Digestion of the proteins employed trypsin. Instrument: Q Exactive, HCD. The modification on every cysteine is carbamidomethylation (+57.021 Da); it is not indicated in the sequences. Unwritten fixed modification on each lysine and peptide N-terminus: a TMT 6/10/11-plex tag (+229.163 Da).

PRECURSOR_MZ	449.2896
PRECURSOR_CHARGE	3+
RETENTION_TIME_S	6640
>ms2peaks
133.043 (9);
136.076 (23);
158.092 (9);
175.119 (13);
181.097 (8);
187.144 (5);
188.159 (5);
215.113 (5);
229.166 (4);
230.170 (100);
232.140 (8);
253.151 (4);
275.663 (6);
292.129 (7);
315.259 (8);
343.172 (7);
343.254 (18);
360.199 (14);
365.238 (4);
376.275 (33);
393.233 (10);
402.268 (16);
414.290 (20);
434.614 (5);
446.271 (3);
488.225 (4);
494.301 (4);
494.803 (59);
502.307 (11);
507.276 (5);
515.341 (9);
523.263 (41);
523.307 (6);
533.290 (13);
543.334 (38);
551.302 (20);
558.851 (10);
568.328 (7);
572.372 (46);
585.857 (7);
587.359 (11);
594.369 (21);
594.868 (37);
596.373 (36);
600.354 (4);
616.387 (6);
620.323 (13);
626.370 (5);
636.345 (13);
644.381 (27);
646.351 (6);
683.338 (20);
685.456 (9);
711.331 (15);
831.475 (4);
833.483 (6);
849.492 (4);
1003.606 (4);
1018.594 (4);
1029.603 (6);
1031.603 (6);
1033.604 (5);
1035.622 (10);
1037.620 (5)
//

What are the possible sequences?
LAETLGRK, probability 0.95

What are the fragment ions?
230.170 [cleaved tag], 572.372 [y3-NH3], 543.334 [b3], 376.275 [y1], 644.381 [b4], 414.290 [b2], 343.254 [b1], 402.268 [y5 2+], 502.307 [y7 2+], 515.341 [a3], 685.456 [y4-NH3], 315.259 [a1], 616.387 [a4], 626.370 [b4-H2O], 1003.606 [y7]
Apparently also in the isolation window: YGTCIYQGR/3 at m/z 449.56, with 175.119 [y1], 232.140 [y2], 360.199 [y3], 523.263 [y4], 551.302 [b3], 636.345 [y5], 711.331 [b4]